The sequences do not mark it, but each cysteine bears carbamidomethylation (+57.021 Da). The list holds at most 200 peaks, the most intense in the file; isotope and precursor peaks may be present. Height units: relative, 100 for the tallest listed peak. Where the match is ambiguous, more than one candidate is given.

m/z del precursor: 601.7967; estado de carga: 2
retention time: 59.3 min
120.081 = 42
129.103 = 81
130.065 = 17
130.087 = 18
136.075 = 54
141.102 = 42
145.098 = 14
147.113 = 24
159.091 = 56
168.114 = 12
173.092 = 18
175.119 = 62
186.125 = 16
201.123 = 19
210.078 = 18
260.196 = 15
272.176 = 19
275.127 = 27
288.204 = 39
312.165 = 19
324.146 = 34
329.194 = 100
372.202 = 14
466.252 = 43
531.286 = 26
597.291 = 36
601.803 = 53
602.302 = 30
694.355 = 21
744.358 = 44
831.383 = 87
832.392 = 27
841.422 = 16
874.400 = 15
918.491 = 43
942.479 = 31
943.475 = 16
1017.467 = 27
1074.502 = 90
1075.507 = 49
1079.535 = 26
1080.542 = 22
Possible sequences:
  KGWSFMHPGR: 0.99
Modifications: none
Formula: C55H79N17O12S
Calculated mass: 1201.5815 Da
Explained intensity: 51%
Bonds covered: 8 of 9
Protein: Procollagen-lysine,2-oxoglutarate 5-dioxygenase 2 (Plod2, Q811A3)
Location: 704-713
Neutral mass: 1201.579 Da
Order not shown by the fragments: P8-G9
Assigned peaks: 175.12 = y1, 329.19 = y3, 466.25 = y4, 597.29 = y5, 744.36 = y6, 831.38 = y7, 1017.47 = y8, 1074.50 = y9, 186.13 = b2, 372.20 = b3, 874.40 = b7, 312.17 = y3-NH3, 168.11 = b2-H2O, 120.08 = imm. F, 159.09 = imm. W, 832.39 = y7 13C, 1075.51 = y9 13C

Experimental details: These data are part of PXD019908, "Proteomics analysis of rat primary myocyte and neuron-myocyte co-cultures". The sample comes from Rattus norvegicus. The study asks how sympathetic neurons affect cardiomyocyte network dynamics and conduction, using neonatal rat cardiomyocyte monocultures and sympathetic stellate neuron–cardiomyocyte co-cultures. Label-free proteomics compared co-cultures with myocyte monocultures. Only the co-culture runs are in this set. The sample: material: neonatal cardiomyocyte and sympathetic neuron co-culture cells; treatment: co-culture with sympathetic stellate neurons. Protease used: trypsin. These spectra were measured on Q Exactive.